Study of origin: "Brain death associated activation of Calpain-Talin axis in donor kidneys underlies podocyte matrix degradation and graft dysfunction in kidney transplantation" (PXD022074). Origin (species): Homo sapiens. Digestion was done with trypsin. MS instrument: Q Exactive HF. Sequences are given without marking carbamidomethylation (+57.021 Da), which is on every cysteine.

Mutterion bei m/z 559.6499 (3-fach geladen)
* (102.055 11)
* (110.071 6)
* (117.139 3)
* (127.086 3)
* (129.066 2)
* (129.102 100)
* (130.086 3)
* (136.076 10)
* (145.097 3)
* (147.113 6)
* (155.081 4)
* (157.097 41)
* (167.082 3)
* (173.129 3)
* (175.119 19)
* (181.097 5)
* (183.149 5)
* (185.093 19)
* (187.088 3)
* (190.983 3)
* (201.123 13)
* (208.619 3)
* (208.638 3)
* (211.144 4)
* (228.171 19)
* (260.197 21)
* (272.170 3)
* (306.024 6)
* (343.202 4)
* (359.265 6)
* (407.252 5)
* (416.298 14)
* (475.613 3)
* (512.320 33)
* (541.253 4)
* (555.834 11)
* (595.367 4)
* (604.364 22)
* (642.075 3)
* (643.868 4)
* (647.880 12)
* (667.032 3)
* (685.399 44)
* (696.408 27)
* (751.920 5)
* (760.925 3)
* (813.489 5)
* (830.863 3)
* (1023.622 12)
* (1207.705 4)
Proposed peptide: GVEPSPSPIKPGDIKR, probability 99%
PTMs: none; Elemental formula: C74H125N21O23; Theoretical neutral mass: 1675.9257 Da; Matched intensity: 75%; Bond coverage: 10 of 15; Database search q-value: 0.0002; From protein: Ubiquitin recognition factor in ER-associated degradation protein 1 (UFD1, Q92890); Protein's organism: Homo sapiens
Ion assignments:
  175.119 y1 +R
  416.298 y3 +IK
  685.399 y6 +PGD
  343.202 y6^2
  813.489 y7 +K
  407.252 y7^2
  1023.622 y9 +PI
  512.320 y9^2
  555.834 y10^2 +S
  1207.705 y11 +P
  604.364 y11^2
  647.880 y12^2 +S
  696.408 y13^2 +P
  760.925 y14^2 +E
  157.097 b2 +GV
  751.920 b15^2
  595.367 y11-H2O^2
  129.102 a2
  127.086 int(PG-CO)
  155.081 int(PG)
  167.082 int(PS-H2O)
  183.149 int(PI-CO)
  185.093 int(PS)
  211.144 int(PI)
  102.055 imm(E)